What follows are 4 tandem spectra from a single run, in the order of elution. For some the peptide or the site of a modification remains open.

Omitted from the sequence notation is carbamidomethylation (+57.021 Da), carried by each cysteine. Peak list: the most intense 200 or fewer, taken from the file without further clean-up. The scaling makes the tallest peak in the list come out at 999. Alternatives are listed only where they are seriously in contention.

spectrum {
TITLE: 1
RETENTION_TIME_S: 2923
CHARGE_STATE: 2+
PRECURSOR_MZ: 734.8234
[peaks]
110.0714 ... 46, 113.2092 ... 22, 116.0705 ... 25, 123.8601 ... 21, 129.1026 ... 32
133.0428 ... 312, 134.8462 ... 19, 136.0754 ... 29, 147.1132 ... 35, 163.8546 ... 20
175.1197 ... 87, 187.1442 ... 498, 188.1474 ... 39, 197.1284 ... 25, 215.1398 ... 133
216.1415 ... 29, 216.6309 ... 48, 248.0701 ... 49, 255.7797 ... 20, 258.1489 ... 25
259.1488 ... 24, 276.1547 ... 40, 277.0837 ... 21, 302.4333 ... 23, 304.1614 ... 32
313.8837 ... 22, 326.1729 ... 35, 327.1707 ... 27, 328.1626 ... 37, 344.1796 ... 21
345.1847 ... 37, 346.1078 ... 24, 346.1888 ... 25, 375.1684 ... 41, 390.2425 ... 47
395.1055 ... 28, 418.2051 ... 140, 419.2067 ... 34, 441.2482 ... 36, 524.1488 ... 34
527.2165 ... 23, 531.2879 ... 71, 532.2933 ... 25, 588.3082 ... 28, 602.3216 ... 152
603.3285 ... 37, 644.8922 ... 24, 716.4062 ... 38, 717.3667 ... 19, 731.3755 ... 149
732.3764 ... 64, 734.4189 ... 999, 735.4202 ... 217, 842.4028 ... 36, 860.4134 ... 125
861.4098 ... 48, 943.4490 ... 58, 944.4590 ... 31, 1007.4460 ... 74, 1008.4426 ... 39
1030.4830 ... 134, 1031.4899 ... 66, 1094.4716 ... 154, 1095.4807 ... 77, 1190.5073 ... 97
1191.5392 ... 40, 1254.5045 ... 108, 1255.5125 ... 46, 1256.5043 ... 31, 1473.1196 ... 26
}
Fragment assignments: 175.1197 [y1 +R], 304.1614 [y2 +E], 418.2051 [y3 +N], 531.2879 [y4 +I], 602.3216 [y5 +A], 731.3755 [y6 +E], 860.4134 [y7 +E], 1007.4460 [y8 +M(ox)], 1094.4716 [y9 +S], 1254.5045 [y10 +C], 215.1398 [b2 +TL], 375.1684 [b3 +C], 842.4028 [y7-H2O], 943.4490 [y8-CH4SO], 1030.4830 [y9-CH4SO], 1190.5073 [y10-CH4SO], 197.1284 [b2-H2O], 187.1442 [a2], 248.0701 [int(CS)], 277.0837 [int(M(ox)E)], 395.1055 [int(CSM(ox))], 524.1488 [int(CSM(ox)E)], 133.0428 [imm(C(cam))], 188.1474 [a2 13C], 216.1415 [b2 13C], 419.2067 [y3 13C], 532.2933 [y4 13C], 603.3285 [y5 13C], 732.3764 [y6 13C], 861.4098 [y7 13C], 944.4590 [y8-CH4SO 13C], 1008.4426 [y8 13C], 1031.4899 [y9-CH4SO 13C], 1095.4807 [y9 13C], 1255.5125 [y10 13C]
Peptide candidates:
  TLCSM(ox)EEAINER (99%)
Matched intensity: 59%
Protein's organism: Homo sapiens
Precursor neutral mass: 1467.632 Da

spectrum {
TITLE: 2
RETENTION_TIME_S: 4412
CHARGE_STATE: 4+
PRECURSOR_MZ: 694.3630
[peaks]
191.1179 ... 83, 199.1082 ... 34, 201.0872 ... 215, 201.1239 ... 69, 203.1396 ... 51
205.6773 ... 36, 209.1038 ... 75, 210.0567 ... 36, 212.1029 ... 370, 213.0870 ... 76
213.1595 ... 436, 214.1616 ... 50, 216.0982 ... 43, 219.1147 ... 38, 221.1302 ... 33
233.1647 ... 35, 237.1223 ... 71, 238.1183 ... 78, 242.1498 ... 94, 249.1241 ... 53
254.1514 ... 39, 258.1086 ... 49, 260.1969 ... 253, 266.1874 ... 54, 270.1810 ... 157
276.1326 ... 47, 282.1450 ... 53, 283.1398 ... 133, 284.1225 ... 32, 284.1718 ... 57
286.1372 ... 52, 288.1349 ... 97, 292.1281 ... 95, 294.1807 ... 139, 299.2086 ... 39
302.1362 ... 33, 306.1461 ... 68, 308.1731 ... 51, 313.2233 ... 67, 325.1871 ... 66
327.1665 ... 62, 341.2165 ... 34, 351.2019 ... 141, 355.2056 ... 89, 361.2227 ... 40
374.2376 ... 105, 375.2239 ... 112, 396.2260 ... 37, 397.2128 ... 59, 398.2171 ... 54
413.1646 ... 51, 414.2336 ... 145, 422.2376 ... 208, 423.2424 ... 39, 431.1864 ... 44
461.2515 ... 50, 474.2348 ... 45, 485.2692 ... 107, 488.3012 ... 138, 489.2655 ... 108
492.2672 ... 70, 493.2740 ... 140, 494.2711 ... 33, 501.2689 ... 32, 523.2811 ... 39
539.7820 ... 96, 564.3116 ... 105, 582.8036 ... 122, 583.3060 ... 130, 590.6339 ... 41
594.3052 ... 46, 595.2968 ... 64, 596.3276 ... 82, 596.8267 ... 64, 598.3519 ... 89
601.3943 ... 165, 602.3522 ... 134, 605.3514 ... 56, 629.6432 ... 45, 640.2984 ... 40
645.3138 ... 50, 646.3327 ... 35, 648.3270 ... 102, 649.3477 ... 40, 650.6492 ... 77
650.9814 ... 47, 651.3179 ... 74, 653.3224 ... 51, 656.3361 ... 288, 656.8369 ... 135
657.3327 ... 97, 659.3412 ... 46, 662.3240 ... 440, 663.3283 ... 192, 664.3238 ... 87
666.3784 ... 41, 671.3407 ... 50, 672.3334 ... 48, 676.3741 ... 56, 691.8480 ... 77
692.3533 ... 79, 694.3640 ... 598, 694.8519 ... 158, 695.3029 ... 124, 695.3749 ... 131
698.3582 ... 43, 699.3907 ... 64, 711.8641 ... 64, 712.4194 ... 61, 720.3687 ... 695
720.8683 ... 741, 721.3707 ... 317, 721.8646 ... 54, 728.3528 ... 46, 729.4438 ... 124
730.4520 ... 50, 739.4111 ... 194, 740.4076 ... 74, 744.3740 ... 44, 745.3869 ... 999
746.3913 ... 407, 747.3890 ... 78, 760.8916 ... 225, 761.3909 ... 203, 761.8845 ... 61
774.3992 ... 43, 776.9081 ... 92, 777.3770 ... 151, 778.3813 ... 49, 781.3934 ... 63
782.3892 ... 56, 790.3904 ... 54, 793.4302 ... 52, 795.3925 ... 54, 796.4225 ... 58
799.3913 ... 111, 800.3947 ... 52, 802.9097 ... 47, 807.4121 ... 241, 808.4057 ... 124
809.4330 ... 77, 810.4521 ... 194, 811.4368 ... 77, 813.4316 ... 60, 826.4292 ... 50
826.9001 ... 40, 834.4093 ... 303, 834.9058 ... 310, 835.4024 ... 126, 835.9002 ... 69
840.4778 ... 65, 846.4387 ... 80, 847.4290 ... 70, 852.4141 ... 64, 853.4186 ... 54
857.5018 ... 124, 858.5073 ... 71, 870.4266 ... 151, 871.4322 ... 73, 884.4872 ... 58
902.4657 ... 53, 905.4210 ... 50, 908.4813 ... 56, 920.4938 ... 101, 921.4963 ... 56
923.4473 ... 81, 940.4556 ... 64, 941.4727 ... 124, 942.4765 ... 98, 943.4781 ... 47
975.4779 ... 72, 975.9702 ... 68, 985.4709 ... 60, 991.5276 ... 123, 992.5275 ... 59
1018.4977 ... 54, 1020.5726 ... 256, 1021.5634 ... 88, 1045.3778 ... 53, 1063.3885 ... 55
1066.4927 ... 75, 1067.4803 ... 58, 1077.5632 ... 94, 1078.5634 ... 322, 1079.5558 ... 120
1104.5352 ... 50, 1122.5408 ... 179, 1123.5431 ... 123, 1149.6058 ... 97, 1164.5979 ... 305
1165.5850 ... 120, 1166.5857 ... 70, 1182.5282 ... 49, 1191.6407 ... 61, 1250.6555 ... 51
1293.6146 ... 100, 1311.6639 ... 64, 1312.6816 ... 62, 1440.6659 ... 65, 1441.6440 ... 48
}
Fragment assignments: none made
Peptide candidates: unassigned
Precursor neutral mass: 2773.423 Da

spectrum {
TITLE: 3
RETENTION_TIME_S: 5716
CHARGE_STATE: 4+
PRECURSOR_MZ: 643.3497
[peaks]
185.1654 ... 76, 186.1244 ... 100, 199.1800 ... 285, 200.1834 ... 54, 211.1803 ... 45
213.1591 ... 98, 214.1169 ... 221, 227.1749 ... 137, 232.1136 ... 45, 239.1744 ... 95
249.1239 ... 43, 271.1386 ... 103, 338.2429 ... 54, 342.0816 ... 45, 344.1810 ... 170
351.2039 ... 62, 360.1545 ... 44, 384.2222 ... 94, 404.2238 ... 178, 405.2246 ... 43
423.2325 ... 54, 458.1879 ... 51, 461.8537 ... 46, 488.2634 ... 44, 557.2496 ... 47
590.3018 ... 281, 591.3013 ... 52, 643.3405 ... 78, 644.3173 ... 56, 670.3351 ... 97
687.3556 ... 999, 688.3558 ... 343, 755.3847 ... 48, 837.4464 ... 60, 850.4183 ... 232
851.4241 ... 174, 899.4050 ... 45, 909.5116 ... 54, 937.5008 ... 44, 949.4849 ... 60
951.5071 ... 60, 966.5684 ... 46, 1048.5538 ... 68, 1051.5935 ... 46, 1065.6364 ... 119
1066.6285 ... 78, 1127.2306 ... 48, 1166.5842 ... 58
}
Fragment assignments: 404.2238 [y3 +TQR], 590.3018 [y4 +W], 687.3556 [y5 +P], 344.1810 [y5(2+)], 850.4183 [y6 +Y], 949.4849 [y7 +V], 1048.5538 [y8 +V], 214.1169 [b2 +VN], 557.2496 [b5 +VDE], 899.4050 [b9], 186.1244 [a2], 185.1654 [int(LV-CO)], 199.1800 [int(LL-CO)], 213.1591 [int(LV)], 227.1749 [int(LL)], 458.1879 [int(NVDE)], 200.1834 [int(LL-CO) 13C], 405.2246 [y3 13C], 591.3013 [y4 13C], 688.3558 [y5 13C], 851.4241 [y6 13C]
Peptide candidates:
  VNVDEVGGEALGRLLVVYPWTQR (90%)
Matched intensity: 69%
Protein's organism: Homo sapiens
Precursor neutral mass: 2569.370 Da

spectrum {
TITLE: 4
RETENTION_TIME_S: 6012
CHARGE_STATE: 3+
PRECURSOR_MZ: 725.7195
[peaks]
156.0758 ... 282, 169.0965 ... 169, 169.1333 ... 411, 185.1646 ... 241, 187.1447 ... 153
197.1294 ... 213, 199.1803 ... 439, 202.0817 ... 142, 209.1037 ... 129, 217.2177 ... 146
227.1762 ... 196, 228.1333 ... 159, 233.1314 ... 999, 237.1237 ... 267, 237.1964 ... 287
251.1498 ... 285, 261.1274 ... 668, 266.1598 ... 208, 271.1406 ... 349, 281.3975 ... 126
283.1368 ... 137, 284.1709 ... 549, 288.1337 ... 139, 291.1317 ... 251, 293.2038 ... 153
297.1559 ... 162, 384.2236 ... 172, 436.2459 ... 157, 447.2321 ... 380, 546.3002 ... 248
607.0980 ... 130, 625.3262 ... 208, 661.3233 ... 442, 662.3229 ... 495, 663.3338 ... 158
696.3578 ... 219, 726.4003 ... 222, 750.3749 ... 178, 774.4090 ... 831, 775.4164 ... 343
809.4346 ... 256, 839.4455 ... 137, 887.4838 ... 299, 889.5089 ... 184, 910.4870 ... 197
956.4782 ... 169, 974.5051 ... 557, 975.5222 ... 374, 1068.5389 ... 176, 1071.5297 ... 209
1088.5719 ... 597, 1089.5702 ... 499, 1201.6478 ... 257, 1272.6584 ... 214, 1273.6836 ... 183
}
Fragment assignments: 284.1709 [y2 +HK], 447.2321 [y3 +Y], 546.3002 [y4 +V], 661.3233 [y5 +D], 774.4090 [y6 +I], 887.4838 [y7 +I], 974.5051 [y8 +S], 1088.5719 [y9 +N], 1201.6478 [y10 +L], 261.1274 [b2 +M(ox)L], 266.1598 [y2-H2O], 1071.5297 [y9-NH3], 839.4455 [b7-CH4SO], 910.4870 [b8-CH4SO], 956.4782 [b8-H2O], 233.1314 [a2], 199.1803 [int(II-CO)], 202.0817 [int(NS)], 227.1762 [int(II)], 228.1333 [int(LN)], 775.4164 [y6 13C], 1089.5702 [y9 13C]
Peptide candidates:
  M(ox)LTELEK(ac)ALNSIIDVYHK (60%)
  (ac)-M(ox)LTELEKALNSIIDVYHK (40%)
Protein's organism: Homo sapiens
Precursor neutral mass: 2174.137 Da

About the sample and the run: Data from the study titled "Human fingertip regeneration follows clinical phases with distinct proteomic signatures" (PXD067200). The specimen is from Homo sapiens. Wound fluid proteins separated by gel; gel regions excised, reduced, alkylated, in-gel trypsin digested; retention time peptide standards spiked; nano-LC with trap column, 90 min gradient; Q Exactive HF data-dependent acquisition, label-free. The sample: material: wound fluid; clinical group: fingertip amputation wound; treatment: silicone finger cap. Protease used: trypsin. Instrument of acquisition: Q Exactive HF.